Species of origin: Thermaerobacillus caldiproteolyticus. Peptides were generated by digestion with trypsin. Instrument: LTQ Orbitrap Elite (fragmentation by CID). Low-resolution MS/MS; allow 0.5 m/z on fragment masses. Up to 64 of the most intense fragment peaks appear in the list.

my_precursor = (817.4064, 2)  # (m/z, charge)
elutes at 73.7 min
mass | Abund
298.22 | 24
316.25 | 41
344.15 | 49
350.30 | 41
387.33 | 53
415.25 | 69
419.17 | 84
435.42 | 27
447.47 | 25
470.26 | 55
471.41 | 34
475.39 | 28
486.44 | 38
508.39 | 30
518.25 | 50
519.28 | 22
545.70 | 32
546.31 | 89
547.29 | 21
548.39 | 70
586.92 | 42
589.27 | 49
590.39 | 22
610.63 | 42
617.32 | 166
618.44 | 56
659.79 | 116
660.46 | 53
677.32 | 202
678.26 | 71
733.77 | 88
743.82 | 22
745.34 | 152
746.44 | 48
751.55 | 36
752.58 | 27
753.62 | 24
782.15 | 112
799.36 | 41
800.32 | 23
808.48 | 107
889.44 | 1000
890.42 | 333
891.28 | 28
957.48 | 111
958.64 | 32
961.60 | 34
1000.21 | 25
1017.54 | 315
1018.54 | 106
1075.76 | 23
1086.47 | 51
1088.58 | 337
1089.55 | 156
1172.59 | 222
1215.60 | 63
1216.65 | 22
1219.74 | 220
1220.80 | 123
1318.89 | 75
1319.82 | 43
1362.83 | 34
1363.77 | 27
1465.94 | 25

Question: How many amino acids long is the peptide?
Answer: Length: 14 residues.

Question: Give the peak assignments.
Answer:
| m/z | ion |
|---|---|
| 419.17 | y3 +FPR |
| 548.39 | y4 +E |
| 677.32 | y5 +E |
| 889.44 | y7 +PD |
| 1017.54 | y8 +K |
| 1088.58 | y9 +A |
| 1219.74 | y10 +M |
| 659.79 | y11(2+) +V |
| 733.77 | y12(2+) +F |
| 782.15 | y13(2+) +P |
| 316.25 | b3 +APF |
| 415.25 | b4 +V |
| 546.31 | b5 +M |
| 617.32 | b6 +A |
| 745.34 | b7 +K |
| 957.48 | b9 +PD |
| 1086.47 | b10 +E |
| 1215.60 | b11 +E |
| 298.22 | b3-H2O |
| 387.33 | a4 |
| 518.25 | a5 |
| 589.27 | a6 |
| 808.48 | parent-H2O(2+) |
| 547.29 | b5 isotope |
| 618.44 | b6 isotope |
| 678.26 | y5 isotope |
| 746.44 | b7 isotope |
| 890.42 | y7 isotope |
| 958.64 | b9 isotope |
| 1018.54 | y8 isotope |
| 1089.55 | y9 isotope |
| 1216.65 | b11 isotope |
| 1220.80 | y10 isotope |

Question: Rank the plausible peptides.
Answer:
1. APFVMAKPDEEFPR [99%]

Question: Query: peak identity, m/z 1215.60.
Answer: Peak at m/z 1215.60, assigned b11: the first 11 residues (APFVMAKPDEE), charge 1+.

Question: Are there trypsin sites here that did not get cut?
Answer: There are none.

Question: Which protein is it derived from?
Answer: acetyl-CoA C-acyltransferase (HNR31_001949, A0A7V9Z701), residues 123 to 136.